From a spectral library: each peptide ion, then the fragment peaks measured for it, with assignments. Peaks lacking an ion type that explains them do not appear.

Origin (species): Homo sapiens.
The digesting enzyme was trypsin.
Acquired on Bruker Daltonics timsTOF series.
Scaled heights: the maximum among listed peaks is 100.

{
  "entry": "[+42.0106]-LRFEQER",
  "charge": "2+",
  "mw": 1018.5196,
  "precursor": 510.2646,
  "mass_to_charge": [295.180, 312.203, 387.151, 415.189, 432.221, 501.259, 561.264, 588.307, 708.326, 716.372, 817.418, 845.418, 846.413, 847.398, 864.434],
  "height": [11, 16, 8, 19, 18, 86, 8, 36, 100, 8, 10, 12, 13, 26, 7],
  "ann": ["b2-17", "b2", "internal-EQE", "y3-17", "y3", "precursor-18(2+)", "y4", "b4", "y5", "b5", "a6", "b6", "y6-18", "y6-17", "y6"]
}
P(correct): 0.85